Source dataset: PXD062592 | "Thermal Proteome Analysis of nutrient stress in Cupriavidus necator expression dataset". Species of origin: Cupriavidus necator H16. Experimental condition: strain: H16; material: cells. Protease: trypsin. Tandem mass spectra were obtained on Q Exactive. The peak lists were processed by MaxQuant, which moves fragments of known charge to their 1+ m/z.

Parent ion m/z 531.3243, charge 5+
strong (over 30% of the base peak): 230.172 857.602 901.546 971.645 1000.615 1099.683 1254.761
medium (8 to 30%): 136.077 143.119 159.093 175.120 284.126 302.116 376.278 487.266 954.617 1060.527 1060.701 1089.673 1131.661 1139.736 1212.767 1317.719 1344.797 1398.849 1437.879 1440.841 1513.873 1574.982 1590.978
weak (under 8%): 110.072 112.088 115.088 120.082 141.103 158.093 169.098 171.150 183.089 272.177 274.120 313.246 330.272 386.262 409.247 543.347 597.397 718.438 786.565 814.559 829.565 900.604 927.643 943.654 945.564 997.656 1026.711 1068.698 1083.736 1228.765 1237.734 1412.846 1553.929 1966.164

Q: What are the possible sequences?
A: AK(+229.16)AK(+229.16)NPADWIVVGK(+229.16)PQSR
ID confidence: 99%

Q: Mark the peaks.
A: 112.088 Imm-R-NH3, 141.103 PA-CO internal, 158.093 y1-NH3, 159.093 Imm-W, 169.098 PA internal, 175.120 y1, 230.172 intact tag, 274.120 DW-CO internal, 284.126 PAD internal, 302.116 DW internal, 487.266 y4, 543.347 AK(+229.16)N internal, 786.565 K(+229.16)AK(+229.16) internal, 857.602 b4, 900.604 K(+229.16)AK(+229.16)N internal, 901.546 y6, 943.654 a5, 954.617 b5-NH3, 971.645 b5, 1000.615 y7, 1068.698 b6, 1099.683 y8, 1139.736 b7, 1212.767 y9, 1237.734 b8-NH3, 1254.761 b8, 1398.849 y10, 1412.846 a9, 1440.841 b9, 1513.873 y11, 1553.929 b10

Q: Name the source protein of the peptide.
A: ABC-type transporter, periplasmic component: PAAT family (H16_A0472, Q0KEE9), residues 211 to 228.

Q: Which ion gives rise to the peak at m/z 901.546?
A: m/z: 901.546 | Ion: y6 | Description: the last 6 residues (GKPQSR), charge 1+

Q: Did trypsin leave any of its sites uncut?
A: 2 in total, after K2 and K4.